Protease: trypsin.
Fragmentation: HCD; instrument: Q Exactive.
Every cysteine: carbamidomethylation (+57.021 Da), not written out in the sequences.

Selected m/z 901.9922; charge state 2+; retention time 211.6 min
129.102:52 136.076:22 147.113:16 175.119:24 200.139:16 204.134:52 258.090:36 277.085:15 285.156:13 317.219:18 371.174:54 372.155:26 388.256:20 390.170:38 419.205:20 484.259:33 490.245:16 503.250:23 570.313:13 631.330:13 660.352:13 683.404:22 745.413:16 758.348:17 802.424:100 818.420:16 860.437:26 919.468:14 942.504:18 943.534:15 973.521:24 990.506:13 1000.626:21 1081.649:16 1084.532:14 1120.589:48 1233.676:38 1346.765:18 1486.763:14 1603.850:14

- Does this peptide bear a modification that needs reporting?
  No modifications to list.

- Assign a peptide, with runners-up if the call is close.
  KAPCIIFIDELDAIGK - high

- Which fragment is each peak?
  147.113 [y1], 204.134 [y2], 317.219 [y3], 388.256 [y4], 745.413 [y7], 860.437 [y8], 973.521 [y9], 1120.589 [y10], 1233.676 [y11], 1346.765 [y12], 1603.850 [y14], 802.424 [y14^2+], 200.139 [b2], 570.313 [b5], 1486.763 [b13], 129.102 [y1-H2O], 258.090 [internal PC], 371.174 [internal PCI], 484.259 [internal PCII], 631.330 [internal PCIIF]

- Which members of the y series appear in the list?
  y1, y2, y3, y4, y7, y8, y9, y10, y11, y12 and y14.